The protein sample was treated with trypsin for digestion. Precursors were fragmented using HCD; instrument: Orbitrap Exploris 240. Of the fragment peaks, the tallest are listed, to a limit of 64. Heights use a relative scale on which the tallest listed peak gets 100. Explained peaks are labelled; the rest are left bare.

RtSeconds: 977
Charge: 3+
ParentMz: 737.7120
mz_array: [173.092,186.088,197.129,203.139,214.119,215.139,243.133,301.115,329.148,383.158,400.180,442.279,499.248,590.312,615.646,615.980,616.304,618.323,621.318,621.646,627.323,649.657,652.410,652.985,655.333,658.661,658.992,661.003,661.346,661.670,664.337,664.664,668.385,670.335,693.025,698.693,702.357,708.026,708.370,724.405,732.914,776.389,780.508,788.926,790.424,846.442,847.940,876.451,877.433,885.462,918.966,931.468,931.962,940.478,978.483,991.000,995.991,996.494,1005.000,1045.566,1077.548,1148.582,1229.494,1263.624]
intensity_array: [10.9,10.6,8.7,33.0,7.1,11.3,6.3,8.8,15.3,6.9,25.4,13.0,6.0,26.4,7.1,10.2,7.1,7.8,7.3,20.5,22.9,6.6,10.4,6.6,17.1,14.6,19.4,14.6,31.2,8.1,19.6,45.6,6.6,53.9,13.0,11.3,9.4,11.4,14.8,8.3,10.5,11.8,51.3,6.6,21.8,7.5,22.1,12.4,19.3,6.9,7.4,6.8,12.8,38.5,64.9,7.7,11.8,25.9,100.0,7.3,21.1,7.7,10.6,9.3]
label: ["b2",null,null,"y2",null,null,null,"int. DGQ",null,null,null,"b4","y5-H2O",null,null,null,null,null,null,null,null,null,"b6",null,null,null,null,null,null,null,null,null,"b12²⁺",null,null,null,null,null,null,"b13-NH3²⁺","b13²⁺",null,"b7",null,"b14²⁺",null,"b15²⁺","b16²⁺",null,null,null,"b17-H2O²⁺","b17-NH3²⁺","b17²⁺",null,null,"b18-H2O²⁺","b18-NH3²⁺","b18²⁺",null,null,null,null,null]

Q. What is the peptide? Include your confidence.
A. TALRPLKPSENKEDDGQEIA
How sure: very strong, 99%

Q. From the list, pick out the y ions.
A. y2.